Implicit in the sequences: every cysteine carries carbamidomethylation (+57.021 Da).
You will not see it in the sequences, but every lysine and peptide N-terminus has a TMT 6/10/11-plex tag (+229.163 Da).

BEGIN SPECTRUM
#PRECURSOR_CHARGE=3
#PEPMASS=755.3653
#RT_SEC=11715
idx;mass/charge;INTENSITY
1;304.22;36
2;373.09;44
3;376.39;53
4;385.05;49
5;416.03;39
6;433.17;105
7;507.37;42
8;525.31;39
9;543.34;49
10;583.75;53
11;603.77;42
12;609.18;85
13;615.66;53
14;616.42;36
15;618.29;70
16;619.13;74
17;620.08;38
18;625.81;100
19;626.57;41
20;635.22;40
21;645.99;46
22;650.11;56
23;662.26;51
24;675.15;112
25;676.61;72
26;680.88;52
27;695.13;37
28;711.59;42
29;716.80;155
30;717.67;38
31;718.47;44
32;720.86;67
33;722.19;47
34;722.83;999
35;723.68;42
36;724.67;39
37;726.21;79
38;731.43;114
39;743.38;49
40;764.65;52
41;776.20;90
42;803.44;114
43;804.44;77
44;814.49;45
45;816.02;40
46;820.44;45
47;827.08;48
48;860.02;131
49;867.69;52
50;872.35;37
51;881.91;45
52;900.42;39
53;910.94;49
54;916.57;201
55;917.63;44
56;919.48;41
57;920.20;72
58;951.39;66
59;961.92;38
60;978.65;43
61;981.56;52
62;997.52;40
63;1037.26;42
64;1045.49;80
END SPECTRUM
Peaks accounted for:
| m/z | ion |
|---|---|
| 304.22 | y2 |
| 433.17 | y3 |
| 803.44 | y6 |
| 900.42 | b7 |
| 997.52 | b8 |
| 731.43 | b12^2 |
| 860.02 | b14^2 |
| 609.18 | b10-H2O^2 |
| 625.81 | b11-H3PO4^2 or y10-NH3^2 |
| 675.15 | y5 or b11^2 |
| 916.57 | y7 or b15^2 |
| 722.83 | parent-H3PO4^3 |
Candidates:
  AACSPPSPS[+79.9663]ALIQELEER [moderate, 65%]
  AACSPPS[+79.9663]PSALIQELEER [very low, 30%]
Taxon: Mus musculus
Neutral mass: 2263.074 Da

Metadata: The sample is from Mus musculus. Sample conditions: material: striatum; treatment: L-DOPA; extract: phosphopeptide enrichment (Fe-NTA). Protease used: trypsin. Fragmentation: CID; instrument: Orbitrap Fusion. Fragment masses are of low resolution, good to about 0.5 m/z.